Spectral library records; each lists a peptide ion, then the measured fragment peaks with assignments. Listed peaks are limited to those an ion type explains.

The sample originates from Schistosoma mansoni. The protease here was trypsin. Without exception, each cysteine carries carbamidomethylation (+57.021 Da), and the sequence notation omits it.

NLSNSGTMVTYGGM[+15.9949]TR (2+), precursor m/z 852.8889
175.119 : 10 y1
200.139 : 98 a2
202.082 : 14 internal SN
211.108 : 16 b2-NH3
228.135 : 60 b2
276.168 : 4 y2
297.156 : 15 b3-H2O
315.166 : 10 b3
412.182 : 6 b4-NH3
473.248 : 26 y5-CH4SO
537.246 : 37 y5
636.311 : 16 y6-CH4SO
700.309 : 32 y6
737.358 : 90 y7-CH4SO
801.355 : 100 y7
836.426 : 57 y8-CH4SO
900.427 : 55 y8
967.469 : 55 y9-CH4SO
1031.465 : 35 y9
1125.531 : 56 y11-CH4SO
1132.510 : 11 y10
1189.530 : 25 y11
1212.569 : 55 y12-CH4SO
1276.561 : 44 y12
1326.608 : 54 y13-CH4SO
1390.605 : 13 y13
1413.650 : 41 y14-CH4SO
Estimated probability: 0.99

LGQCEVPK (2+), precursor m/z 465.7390
72.081 : 34 imm(V)
84.045 : 9 imm(E-H2O)
84.081 : 14 imm(K-NH3)
86.097 : 100 imm(L/I)
101.071 : 13 imm(Q)
102.055 : 7 imm(E)
129.102 : 17 y1-H2O
143.118 : 12 a2
147.113 : 9 y1
171.113 : 8 b2
226.155 : 6 y2-H2O
244.166 : 35 y2
389.149 : 7 internal CEV
632.306 : 10 y5
817.385 : 12 y7
Estimated probability: 0.99

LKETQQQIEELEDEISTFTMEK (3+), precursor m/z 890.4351
215.139 : 10 internal IE-CO
217.081 : 2 internal ED-CO
233.096 : 3 internal TM
241.082 : 8 internal EE-H2O
242.187 : 8 b2
243.134 : 18 internal IE
245.077 : 13 internal ED
257.125 : 7 internal QQ
258.145 : 10 y2-H2O
259.093 : 8 internal EE
261.090 : 3 internal ME
276.156 : 8 y2
336.155 : 2 internal STF
354.167 : 7 internal IEE-H2O
358.162 : 9 internal LED
371.228 : 5 b3
372.177 : 7 internal IEE
374.120 : 6 internal EDE
407.196 : 15 y3
437.204 : 3 internal STFT
487.206 : 5 internal ELED
508.245 : 20 y4
655.313 : 22 y5
728.394 : 6 b6
756.358 : 31 y6
825.381 : 3 y7-H2O
843.391 : 100 y7
856.451 : 31 b7
956.476 : 47 y8
969.533 : 15 b8
1080.570 : 2 b9-H2O
1085.510 : 20 y9
1098.575 : 10 b9
1200.543 : 55 y10
1227.622 : 44 b10
1311.571 : 7 y11-H2O
1329.587 : 37 y11
1340.698 : 3 b11
1442.659 : 5 y12
1469.758 : 3 b12
Estimated probability: 0.99